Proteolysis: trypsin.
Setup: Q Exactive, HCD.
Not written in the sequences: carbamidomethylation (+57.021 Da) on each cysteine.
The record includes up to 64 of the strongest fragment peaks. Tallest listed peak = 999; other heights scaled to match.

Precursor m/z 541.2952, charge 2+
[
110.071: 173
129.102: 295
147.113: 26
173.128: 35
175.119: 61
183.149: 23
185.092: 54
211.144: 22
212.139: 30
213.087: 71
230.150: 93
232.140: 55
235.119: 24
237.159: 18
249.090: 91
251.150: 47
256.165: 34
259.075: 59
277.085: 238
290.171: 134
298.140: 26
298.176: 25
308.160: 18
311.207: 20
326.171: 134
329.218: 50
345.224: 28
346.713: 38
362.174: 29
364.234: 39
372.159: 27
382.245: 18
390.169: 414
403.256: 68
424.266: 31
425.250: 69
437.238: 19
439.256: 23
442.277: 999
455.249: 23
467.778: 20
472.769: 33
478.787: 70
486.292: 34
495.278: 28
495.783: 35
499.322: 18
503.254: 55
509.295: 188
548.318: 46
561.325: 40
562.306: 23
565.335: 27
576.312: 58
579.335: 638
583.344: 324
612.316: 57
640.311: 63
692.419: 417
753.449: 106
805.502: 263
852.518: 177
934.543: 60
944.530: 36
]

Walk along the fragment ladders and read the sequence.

The precursor has m/z 541.2952 and charge 2+, which gives a neutral mass of 1080.576 Da.

The y ions, taken from the C-terminus, build up from water plus a proton (19.018):
y1 175.119: +156.101 = R
y2 232.140: +57.021 = G
y3 345.224: +113.084 = L/I
y4 442.277: +97.053 = P
y5 579.335: +137.058 = H
y6 692.419: +113.084 = L/I
y7 805.502: +113.083 = L/I
y8 934.543: +129.041 = E
How far from the last y ion to MH+? 147.04 = M(+15.99)

b ions in order from the N-terminus, measured from a proton (1.007):
b2 277.085: +276.078 = a gap that could be E + M(+15.99)
b3 390.169: +113.084 = L/I
b4 503.254: +113.085 = L/I
b5 640.311: +137.057 = H

The match is M(ox)ELLHPLGR (calculated mass 1080.575 Da). The steps do not tell L from I, so the letters chosen there are not shown by the ladders.

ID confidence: near certain
Fragment annotation: 175.119 (y1 +R) | 232.140 (y2 +G) | 345.224 (y3 +L) | 442.277 (y4 +P) | 579.335 (y5 +H) | 290.171 (y5++) | 692.419 (y6 +L) | 346.713 (y6++) | 805.502 (y7 +L) | 403.256 (y7++) | 934.543 (y8 +E) | 467.778 (y8++) | 277.085 (b2 +M(ox)E) | 390.169 (b3 +L) | 503.254 (b4 +L) | 640.311 (b5 +H) | 424.266 (y4-H2O) | 425.250 (y4-NH3) | 562.306 (y5-NH3) | 213.087 (b2-CH4SO) | 259.075 (b2-H2O) | 326.171 (b3-CH4SO) | 372.159 (b3-H2O) | 439.256 (b4-CH4SO) | 576.312 (b5-CH4SO) | 249.090 (a2) | 362.174 (a3) | 612.316 (a5) | 509.295 (prec-CH4SO++) | 183.149 (int(PL-CO)) | 211.144 (int(PL)) | 235.119 (int(HP)) | 251.150 (int(LH)) | 364.234 (int(LLH)) | 110.071 (imm(H))
Likely also present: TKVGLPPLEK (2+), giving 147.113 (y1) | 230.150 (b2) | 329.218 (b3) | 486.292 (y4) | 499.322 (b5) | 583.344 (y5) | 753.449 (y7) | 852.518 (y8)